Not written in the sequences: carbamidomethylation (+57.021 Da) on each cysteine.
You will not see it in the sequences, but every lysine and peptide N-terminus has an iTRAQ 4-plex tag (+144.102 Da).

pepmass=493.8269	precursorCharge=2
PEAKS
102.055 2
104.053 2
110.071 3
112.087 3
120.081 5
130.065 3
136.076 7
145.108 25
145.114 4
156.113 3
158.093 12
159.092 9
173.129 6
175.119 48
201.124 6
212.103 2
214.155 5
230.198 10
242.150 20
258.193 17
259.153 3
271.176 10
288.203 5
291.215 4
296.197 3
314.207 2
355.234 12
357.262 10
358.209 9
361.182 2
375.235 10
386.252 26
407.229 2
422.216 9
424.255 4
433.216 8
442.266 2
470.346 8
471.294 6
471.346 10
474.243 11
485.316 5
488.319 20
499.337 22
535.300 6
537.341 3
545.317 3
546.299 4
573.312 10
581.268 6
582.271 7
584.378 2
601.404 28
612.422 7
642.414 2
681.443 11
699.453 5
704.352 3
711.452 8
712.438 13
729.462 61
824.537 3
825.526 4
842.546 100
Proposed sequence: LQILSLR, fair, 80%; else LQIISLR, speculative, 15%
The I/L forms fit the peaks equally well.
Ion assignments (top candidate):
- 729.462: y(6)
- 175.119: y(1)
- 601.404: y(5)
- 386.252: b(2)
- 145.108: intact tag
- 499.337: b(3)
- 488.319: y(4)
- 242.150: internal-QI
- 258.193: b(1)
- 712.438: y(6)-NH3
- 355.234: internal-QIL
- 158.093: y(1)-NH3
- 681.443: b(5)-H2O
- 230.198: a(1)
- 271.176: y(2)-NH3
- 375.235: y(3)
- 471.346: a(3)
- 358.209: y(3)-NH3
- 711.452: y(6)-H2O
- 612.422: b(4)
- 201.124: internal-LS
- 471.294: y(4)-NH3
- 173.129: internal-LS-CO
- 699.453: b(5)
- 288.203: y(2)
- 214.155: internal-QI-CO
- 485.316: prec-NH3++
- 296.197: internal-ILS-H2O
- 112.087: R-NH3 immonium
- 442.266: internal-QILS
- 584.378: y(5)-NH3
- 314.207: internal-ILS

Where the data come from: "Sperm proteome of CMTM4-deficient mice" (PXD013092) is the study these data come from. Organism of origin: Mus musculus. Enzyme: trypsin. Instrument for these spectra: Q Exactive.